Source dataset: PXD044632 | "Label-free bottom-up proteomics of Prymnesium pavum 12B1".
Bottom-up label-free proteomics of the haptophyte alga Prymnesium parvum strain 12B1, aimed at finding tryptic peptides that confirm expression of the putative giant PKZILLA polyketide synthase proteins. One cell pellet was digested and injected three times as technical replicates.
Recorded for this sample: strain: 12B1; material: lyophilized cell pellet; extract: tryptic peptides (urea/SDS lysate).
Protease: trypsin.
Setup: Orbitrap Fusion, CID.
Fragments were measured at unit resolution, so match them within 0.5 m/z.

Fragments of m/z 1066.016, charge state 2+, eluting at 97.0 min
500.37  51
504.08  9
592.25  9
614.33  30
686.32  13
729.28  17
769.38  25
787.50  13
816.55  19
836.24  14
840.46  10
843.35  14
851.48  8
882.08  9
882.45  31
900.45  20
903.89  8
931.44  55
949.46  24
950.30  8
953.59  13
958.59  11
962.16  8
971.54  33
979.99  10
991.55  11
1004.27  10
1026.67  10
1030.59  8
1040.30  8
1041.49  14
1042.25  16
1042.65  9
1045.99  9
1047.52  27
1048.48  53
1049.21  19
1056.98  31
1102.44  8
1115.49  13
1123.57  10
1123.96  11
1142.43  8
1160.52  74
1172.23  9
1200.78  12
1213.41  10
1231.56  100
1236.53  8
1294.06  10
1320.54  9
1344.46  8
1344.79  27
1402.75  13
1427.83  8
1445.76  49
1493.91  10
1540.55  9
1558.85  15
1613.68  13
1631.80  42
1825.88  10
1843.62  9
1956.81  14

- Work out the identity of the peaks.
  - y4, 500.37
- y5 +N, 614.33
- y6 +D, 729.28
- y7 +S, 816.55
- y8 +D, 931.44
- y10 +TQ, 1160.52
- y11 +A, 1231.56
- y12 +L, 1344.79
- y13 +T, 1445.76
- y14 +L, 1558.85
- b6, 686.32
- b7 +T, 787.50
- b8 +L, 900.45
- b9 +A, 971.54
- b11 +TQ, 1200.78
- b13 +DS, 1402.75
- b15 +DN, 1631.80
- b17 +PD, 1843.62
- b18 +L, 1956.81
- y9-H2O, 1041.49
- y10-H2O, 1142.43
- y13-H2O, 1427.83
- b7-H2O, 769.38
- b8-H2O, 882.45
- b9-H2O, 953.59
- b15-H2O, 1613.68
- b17-H2O, 1825.88
- prec-H2O^2, 1056.98

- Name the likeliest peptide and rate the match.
  MVQDVLTLATQDSDNPDLR
Assignment confidence: 99%

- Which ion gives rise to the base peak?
  m/z 1231.56 is identified as y11, representing the last 11 residues (ATQDSDNPDLR), charge 1+.